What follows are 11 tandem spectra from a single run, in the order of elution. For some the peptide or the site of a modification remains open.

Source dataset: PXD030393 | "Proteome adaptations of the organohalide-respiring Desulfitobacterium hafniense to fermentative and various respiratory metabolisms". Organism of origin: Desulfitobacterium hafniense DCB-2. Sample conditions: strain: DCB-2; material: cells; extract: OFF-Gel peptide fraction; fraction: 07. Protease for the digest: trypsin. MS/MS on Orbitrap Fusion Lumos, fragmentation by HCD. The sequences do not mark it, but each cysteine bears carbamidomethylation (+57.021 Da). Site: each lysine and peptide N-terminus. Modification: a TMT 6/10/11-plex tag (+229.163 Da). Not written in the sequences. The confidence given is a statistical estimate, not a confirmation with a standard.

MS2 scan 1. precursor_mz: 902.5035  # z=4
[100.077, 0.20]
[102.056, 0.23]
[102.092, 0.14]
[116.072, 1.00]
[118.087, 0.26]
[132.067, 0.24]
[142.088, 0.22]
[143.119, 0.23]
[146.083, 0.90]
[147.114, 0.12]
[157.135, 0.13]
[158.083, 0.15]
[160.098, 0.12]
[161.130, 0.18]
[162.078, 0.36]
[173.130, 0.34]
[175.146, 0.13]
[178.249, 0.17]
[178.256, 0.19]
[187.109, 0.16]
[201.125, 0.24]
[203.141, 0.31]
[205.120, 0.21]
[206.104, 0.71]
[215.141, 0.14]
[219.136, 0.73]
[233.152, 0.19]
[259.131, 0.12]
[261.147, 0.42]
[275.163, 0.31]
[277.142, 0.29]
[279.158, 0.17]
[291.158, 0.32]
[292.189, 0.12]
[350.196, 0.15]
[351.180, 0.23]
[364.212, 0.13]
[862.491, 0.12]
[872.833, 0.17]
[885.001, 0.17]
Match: no confident match
Observed mass: 3605.985 Da

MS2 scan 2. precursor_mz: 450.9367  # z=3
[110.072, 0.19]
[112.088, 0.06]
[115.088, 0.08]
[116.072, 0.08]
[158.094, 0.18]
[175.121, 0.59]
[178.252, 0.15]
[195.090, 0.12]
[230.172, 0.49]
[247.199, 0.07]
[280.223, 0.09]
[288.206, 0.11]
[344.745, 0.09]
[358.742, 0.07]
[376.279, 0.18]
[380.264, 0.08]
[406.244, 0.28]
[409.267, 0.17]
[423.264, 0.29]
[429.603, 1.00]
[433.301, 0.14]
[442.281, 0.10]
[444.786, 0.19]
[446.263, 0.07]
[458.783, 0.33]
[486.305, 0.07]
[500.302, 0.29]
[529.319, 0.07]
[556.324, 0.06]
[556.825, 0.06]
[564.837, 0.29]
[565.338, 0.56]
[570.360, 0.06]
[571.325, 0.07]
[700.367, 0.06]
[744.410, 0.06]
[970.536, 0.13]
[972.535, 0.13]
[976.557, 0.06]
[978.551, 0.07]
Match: KEEAM(+15.99)LR, likely, 80%
Observed mass: 1349.788 Da
Peak annotations:
y1: 175.12
y2: 288.21
b2^2: 358.74
b3^2: 423.26
b4^2: 458.78
y1-NH3: 158.09
y4-CH4SO: 442.28
y5-CH4SO: 571.33
y6-CH4SO: 700.37
prec-CH4SO^3: 429.60
imm R-NH3: 112.09
cleaved tag: 230.17

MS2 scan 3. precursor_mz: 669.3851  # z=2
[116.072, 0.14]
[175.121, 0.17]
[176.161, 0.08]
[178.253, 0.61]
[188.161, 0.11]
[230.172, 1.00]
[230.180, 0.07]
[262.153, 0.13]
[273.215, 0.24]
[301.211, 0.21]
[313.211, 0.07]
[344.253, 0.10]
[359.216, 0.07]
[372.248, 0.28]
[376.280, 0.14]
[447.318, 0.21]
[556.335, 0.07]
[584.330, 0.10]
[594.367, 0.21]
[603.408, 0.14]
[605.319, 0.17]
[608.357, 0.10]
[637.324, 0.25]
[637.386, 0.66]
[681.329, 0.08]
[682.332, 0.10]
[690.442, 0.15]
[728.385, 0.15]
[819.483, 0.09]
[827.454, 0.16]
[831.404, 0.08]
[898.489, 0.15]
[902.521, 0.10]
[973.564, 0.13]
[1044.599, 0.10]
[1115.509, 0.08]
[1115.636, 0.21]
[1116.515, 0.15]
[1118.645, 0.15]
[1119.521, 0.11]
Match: AAM(+15.99)ESGVAK, very likely, 95%
Modifications: oxidation on M3; Theoretical neutral mass: 1336.7426 Da; Species: Desulfitobacterium hafniense; Observed mass: 1336.756 Da
Peak annotations:
y1: 376.28
y2: 447.32
y4: 603.41
y5: 690.44
y6: 819.48
b1: 301.21
b2: 372.25
y7-CH4SO: 902.52
y8-CH4SO: 973.56
b4-CH4SO: 584.33
b6-CH4SO: 728.39
b7-CH4SO: 827.45
b8-CH4SO: 898.49
a1: 273.22
a2: 344.25
prec-CH4SO^2: 637.39
cleaved tag: 230.17

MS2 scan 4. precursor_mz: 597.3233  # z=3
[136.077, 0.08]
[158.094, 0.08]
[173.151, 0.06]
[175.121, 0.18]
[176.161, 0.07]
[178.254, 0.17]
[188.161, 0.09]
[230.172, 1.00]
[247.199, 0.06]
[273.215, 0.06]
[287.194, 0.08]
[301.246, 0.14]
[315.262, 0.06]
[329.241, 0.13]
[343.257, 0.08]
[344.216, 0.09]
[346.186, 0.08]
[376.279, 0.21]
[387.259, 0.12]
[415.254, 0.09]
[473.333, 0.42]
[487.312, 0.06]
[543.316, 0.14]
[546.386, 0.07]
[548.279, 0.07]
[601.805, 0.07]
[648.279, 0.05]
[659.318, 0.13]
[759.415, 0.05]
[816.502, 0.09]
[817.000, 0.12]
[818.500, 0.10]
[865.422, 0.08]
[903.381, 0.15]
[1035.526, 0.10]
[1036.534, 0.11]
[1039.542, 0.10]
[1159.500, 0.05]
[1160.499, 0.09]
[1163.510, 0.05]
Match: none found
Observed mass: 1788.948 Da

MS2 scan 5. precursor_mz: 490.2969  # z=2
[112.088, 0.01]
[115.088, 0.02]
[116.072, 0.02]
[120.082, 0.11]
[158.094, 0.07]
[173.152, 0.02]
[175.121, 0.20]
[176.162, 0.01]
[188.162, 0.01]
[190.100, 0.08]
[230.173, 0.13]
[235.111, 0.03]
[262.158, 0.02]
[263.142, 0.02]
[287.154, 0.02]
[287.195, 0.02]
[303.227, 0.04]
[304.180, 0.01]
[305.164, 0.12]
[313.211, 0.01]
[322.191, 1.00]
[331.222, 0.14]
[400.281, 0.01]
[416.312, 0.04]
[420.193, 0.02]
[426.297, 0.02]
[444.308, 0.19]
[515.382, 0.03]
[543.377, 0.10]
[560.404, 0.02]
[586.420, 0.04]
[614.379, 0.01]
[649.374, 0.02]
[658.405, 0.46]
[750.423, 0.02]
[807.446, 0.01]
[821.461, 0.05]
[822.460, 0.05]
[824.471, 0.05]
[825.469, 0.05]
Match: no confident match
Observed mass: 978.579 Da

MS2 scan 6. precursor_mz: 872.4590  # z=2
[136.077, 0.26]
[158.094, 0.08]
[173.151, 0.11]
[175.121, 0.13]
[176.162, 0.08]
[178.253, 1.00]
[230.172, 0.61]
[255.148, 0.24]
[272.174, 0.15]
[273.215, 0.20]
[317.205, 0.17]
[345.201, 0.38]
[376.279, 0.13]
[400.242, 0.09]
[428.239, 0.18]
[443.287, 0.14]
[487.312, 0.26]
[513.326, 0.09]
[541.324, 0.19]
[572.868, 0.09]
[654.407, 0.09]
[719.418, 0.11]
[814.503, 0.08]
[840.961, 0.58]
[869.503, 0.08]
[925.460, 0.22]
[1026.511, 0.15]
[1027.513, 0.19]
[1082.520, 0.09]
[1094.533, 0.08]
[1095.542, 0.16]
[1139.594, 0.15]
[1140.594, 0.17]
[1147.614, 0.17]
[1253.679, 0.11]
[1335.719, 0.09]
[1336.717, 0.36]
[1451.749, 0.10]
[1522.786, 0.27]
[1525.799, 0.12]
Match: DM(+15.99)IITGGYNVYPR, very likely, 90%
Modifications: oxidation on M2; Theoretical neutral mass: 1742.8864 Da; Species: Desulfitobacterium hafniense; Observed mass: 1742.903 Da
Peak annotations:
y1: 175.12
y2: 272.17
y8: 925.46
y9: 1026.51
y10: 1139.59
b1: 345.20
y1-NH3: 158.09
y2-NH3: 255.15
y12-CH4SO: 1335.72
b2-CH4SO: 428.24
b3-CH4SO: 541.32
b4-CH4SO: 654.41
b7-CH4SO: 869.50
a1: 317.21
imm Y: 136.08
cleaved tag: 230.17
y9+i: 1027.51
y10+i: 1140.59

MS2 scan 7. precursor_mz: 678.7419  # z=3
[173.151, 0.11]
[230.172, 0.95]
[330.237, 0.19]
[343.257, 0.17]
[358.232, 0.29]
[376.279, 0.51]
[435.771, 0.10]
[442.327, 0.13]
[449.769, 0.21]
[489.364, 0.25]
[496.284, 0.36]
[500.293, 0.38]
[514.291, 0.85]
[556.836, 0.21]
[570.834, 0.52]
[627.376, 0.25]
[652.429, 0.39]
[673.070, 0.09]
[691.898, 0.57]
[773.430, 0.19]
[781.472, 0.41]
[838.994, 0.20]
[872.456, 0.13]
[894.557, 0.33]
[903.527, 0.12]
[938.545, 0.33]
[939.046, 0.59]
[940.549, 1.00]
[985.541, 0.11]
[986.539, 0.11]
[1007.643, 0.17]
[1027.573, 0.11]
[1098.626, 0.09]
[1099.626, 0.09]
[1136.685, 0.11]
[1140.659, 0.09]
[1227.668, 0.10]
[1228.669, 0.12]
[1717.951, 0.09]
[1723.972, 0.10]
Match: ILVSGDSLPAAEYLK, very likely, 85%
Modifications: only the fixed ones; Theoretical neutral mass: 2033.1814 Da; Species: Desulfitobacterium hafniense; Observed mass: 2033.204 Da
Peak annotations:
y1: 376.28
y2: 489.36
y3: 652.43
y4: 781.47
b1: 343.26
prec-NH3^3: 673.07
cleaved tag: 230.17

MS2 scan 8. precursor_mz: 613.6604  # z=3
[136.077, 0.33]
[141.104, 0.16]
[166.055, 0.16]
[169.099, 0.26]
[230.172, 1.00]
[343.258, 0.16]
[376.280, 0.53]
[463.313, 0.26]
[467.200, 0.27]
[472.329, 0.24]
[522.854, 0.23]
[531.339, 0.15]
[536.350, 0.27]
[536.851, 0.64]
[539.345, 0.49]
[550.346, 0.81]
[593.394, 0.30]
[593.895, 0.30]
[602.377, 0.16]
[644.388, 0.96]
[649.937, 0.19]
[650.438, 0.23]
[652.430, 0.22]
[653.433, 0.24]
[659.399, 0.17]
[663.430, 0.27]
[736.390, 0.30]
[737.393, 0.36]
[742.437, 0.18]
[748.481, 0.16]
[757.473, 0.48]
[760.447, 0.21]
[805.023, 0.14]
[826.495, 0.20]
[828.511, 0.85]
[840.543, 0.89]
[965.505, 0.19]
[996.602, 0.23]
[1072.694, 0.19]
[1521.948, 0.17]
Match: not identified
Observed mass: 1837.959 Da

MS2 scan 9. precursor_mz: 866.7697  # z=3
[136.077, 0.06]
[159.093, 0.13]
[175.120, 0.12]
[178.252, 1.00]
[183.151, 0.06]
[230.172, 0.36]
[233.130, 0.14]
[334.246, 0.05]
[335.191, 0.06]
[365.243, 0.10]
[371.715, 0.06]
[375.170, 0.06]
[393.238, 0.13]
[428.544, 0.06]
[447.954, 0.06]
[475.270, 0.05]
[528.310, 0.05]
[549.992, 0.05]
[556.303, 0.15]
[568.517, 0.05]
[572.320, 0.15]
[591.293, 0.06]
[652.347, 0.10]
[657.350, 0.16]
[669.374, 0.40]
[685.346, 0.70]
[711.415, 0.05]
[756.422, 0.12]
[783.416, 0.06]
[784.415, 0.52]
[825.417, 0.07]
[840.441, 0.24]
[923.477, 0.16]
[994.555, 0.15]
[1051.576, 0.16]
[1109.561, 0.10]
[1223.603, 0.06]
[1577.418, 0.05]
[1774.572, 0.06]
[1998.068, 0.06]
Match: YYEVPLGPYNWM(+15.99)GNPPSVNR, near certain, 99%
Modifications: oxidation on M12; Theoretical neutral mass: 2597.2576 Da; Species: Desulfitobacterium hafniense; Observed mass: 2597.287 Da
Peak annotations:
y1: 175.12
y4: 475.27
y5: 572.32
y6: 669.37
y6^2: 335.19
y7: 783.42
y8: 840.44
b1: 393.24
b2: 556.30
b3: 685.35
b4: 784.42
b6: 994.56
b7: 1051.58
y6-NH3: 652.35
y9-CH4SO: 923.48
y10-CH4SO: 1109.56
y11-CH4SO: 1223.60
a1: 365.24
a2: 528.31
a3: 657.35
a4: 756.42
internal-PYN: 375.17
imm Y: 136.08
imm W: 159.09
cleaved tag: 230.17

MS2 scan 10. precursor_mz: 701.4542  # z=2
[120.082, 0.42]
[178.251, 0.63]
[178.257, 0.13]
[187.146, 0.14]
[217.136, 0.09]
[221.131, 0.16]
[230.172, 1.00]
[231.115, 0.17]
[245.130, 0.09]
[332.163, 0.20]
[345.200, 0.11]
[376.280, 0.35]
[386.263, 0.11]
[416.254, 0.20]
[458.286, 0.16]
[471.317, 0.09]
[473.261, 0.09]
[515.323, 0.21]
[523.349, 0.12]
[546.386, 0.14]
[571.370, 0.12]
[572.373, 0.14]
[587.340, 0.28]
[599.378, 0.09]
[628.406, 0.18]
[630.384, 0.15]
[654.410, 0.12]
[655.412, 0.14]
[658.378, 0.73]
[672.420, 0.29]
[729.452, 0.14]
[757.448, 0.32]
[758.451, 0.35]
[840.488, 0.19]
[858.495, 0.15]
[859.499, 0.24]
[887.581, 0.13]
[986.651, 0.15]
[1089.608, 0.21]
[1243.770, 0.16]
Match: WVLVEGLK, likely, 65%
Observed mass: 1400.894 Da
Peak annotations:
y1: 376.28
y3: 546.39
y6: 887.58
y7: 986.65
b1: 416.25
b2: 515.32
b3: 628.41
cleaved tag: 230.17

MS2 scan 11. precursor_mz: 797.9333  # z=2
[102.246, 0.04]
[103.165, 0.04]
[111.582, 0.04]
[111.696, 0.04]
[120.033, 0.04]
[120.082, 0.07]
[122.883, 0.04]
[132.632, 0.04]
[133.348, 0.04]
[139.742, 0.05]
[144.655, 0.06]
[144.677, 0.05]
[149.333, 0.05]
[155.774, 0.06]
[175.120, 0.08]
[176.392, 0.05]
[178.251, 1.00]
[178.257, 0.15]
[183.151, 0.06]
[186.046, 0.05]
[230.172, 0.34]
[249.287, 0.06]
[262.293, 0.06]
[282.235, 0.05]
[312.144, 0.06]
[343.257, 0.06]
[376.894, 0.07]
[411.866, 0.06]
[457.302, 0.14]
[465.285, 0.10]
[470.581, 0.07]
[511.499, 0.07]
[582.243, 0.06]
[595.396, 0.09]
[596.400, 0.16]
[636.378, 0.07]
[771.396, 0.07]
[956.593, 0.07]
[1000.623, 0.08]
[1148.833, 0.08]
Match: no reliable match
Observed mass: 1593.852 Da